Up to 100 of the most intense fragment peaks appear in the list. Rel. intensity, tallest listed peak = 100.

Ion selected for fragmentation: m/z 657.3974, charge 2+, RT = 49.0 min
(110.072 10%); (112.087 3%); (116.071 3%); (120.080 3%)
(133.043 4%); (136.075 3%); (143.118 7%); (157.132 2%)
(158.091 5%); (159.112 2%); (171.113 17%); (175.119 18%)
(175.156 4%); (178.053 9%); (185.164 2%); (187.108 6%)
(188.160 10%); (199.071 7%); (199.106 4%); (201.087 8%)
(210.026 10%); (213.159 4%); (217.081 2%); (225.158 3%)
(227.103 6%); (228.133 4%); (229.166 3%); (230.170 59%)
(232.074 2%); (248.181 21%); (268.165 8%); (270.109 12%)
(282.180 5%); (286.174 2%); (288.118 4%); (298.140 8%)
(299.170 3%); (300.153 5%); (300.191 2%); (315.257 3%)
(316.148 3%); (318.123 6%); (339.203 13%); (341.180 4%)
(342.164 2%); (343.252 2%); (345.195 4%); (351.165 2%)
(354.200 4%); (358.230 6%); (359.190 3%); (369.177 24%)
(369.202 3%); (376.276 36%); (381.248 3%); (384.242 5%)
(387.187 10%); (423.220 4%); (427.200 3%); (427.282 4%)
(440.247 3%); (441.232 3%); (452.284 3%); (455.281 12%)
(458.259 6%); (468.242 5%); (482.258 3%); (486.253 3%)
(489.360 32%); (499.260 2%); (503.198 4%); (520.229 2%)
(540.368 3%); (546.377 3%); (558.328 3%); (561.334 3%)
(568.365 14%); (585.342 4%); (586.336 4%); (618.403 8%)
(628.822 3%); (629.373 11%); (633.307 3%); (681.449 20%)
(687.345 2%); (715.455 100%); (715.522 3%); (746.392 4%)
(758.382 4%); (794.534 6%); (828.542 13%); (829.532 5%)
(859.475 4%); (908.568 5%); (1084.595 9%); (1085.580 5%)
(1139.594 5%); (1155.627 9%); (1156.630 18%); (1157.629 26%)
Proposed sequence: VAESVIPEIK[TMT6plex] [confident]
Chemical formula: C57[13C]4H105N12[15N]O18
Cleavages seen: 8 of 9
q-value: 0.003
Observed mass: 1312.780 Da
Fragment ions:
143.118,a2
171.113,b2
230.170,tag ion
270.109,internal AES-H2O
282.180,internal SVI-H2O
288.118,internal AES
298.140,internal ESV-H2O
300.153,b3
300.191,internal SVI
316.148,internal ESV
359.190,a4
369.177,b4-H2O
376.276,y1
387.187,b4
458.259,a5
468.242,b5-H2O
486.253,b5
489.360,y2
618.403,y3
715.455,y4
828.542,y5

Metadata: The protease used was trypsin.